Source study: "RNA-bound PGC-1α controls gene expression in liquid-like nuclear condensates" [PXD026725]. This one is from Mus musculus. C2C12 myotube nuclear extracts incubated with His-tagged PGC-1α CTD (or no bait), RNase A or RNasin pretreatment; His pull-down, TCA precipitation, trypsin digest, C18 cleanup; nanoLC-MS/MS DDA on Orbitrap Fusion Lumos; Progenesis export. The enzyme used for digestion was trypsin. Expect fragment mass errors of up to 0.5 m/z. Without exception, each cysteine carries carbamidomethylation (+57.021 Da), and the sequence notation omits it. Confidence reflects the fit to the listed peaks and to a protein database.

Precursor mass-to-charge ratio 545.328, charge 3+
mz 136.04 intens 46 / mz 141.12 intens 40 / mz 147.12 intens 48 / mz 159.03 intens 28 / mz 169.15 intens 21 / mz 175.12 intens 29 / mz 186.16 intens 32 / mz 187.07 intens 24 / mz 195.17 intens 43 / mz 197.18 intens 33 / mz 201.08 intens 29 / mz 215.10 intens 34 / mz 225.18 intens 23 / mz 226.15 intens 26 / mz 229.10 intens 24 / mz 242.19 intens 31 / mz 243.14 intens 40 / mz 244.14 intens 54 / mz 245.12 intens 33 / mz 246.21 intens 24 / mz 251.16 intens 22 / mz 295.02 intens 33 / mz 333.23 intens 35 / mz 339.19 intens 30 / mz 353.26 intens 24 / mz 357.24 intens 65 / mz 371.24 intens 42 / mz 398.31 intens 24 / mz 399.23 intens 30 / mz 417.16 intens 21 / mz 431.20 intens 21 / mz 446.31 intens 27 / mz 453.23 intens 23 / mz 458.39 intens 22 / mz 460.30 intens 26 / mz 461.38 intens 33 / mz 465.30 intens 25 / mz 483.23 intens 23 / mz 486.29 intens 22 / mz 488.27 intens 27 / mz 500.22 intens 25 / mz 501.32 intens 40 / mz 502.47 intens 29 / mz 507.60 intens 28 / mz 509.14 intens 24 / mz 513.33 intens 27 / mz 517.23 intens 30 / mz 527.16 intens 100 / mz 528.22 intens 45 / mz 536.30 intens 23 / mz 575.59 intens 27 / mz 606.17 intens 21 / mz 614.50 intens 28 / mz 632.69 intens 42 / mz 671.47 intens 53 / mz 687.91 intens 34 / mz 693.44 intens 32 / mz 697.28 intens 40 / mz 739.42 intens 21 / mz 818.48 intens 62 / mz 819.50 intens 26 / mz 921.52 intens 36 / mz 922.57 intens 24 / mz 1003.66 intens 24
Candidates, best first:
- LKELFGKFGPALSVK - 0.99
Elemental formula: C79H128N18O19
Calculated monoisotopic mass: 1632.9603 Da
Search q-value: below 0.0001
Protein's organism: Mus musculus
Residues the ladder does not order: L1-K2, L4-F5, G6-K7
Ion assignments:
mz 136.04 intens 46 <n/a> / mz 141.12 intens 40 <n/a> / mz 147.12 intens 48 <y1> / mz 159.03 intens 28 <n/a> / mz 169.15 intens 21 <n/a> / mz 175.12 intens 29 <n/a> / mz 186.16 intens 32 <b3²⁺> / mz 187.07 intens 24 <n/a> / mz 195.17 intens 43 <n/a> / mz 197.18 intens 33 <n/a> / mz 201.08 intens 29 <n/a> / mz 215.10 intens 34 <n/a> / mz 225.18 intens 23 <b2-NH3> / mz 226.15 intens 26 <n/a> / mz 229.10 intens 24 <n/a> / mz 242.19 intens 31 <b2> / mz 243.14 intens 40 <n/a> / mz 244.14 intens 54 <n/a> / mz 245.12 intens 33 <n/a> / mz 246.21 intens 24 <y2> / mz 251.16 intens 22 <n/a> / mz 295.02 intens 33 <n/a> / mz 333.23 intens 35 <y3> / mz 339.19 intens 30 <n/a> / mz 353.26 intens 24 <b3-H2O> / mz 357.24 intens 65 <n/a> / mz 371.24 intens 42 <b3> / mz 398.31 intens 24 <n/a> / mz 399.23 intens 30 <n/a> / mz 417.16 intens 21 <n/a> / mz 431.20 intens 21 <n/a> / mz 446.31 intens 27 <y4> / mz 453.23 intens 23 <n/a> / mz 458.39 intens 22 <n/a> / mz 460.30 intens 26 <n/a> / mz 461.38 intens 33 <n/a> / mz 465.30 intens 25 <n/a> / mz 483.23 intens 23 <n/a> / mz 486.29 intens 22 <n/a> / mz 488.27 intens 27 <n/a> / mz 500.22 intens 25 <n/a> / mz 501.32 intens 40 <n/a> / mz 502.47 intens 29 <n/a> / mz 507.60 intens 28 <n/a> / mz 509.14 intens 24 <n/a> / mz 513.33 intens 27 <n/a> / mz 517.23 intens 30 <y5> / mz 527.16 intens 100 <n/a> / mz 528.22 intens 45 <n/a> / mz 536.30 intens 23 <n/a> / mz 575.59 intens 27 <n/a> / mz 606.17 intens 21 <n/a> / mz 614.50 intens 28 <y6> / mz 632.69 intens 42 <y12²⁺> / mz 671.47 intens 53 <y7> / mz 687.91 intens 34 <n/a> / mz 693.44 intens 32 <n/a> / mz 697.28 intens 40 <y13²⁺> / mz 739.42 intens 21 <n/a> / mz 818.48 intens 62 <y8> / mz 819.50 intens 26 <y8 iso1> / mz 921.52 intens 36 <n/a> / mz 922.57 intens 24 <n/a> / mz 1003.66 intens 24 <y10>